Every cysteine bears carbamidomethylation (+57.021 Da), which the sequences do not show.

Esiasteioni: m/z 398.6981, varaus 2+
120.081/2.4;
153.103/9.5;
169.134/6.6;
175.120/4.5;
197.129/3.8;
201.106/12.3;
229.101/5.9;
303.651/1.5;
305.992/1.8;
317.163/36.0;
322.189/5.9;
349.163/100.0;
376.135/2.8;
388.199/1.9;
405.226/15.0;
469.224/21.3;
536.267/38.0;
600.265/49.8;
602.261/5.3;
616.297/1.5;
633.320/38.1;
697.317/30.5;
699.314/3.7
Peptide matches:
1) VPMM(ox)FR (confidence 98%)
PTMs: oxidation on M4
Chemical formula: C35H57N9O8S2
Monoisotopic mass: 795.3772 Da
Intensity explained: 94%
Backbone bonds with an ion: 5 of 5
Protein match: Serpin A12 (SERPINA12, Q8IW75)
Residues: 238-243
Organism: Homo sapiens
Precursor neutral mass: 795.382 Da
Order not shown by the fragments: none
Explained peaks:
y1: 175.12
y2: 322.19
y3: 469.22
y4: 600.27
y5: 697.32
y5++: 349.16
b2: 197.13
y3-CH4SO: 405.23
y4-CH4SO: 536.27
y5-CH4SO: 633.32
y5-CH4SO++: 317.16
a2: 169.13
int. PM-CO: 201.11
int. PM: 229.10
int. PMM(ox): 376.14
imm(F): 120.08

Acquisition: In terms of species, the sample is from Homo sapiens. Protein digestion was performed with trypsin. Note that fragmentation was by HCD.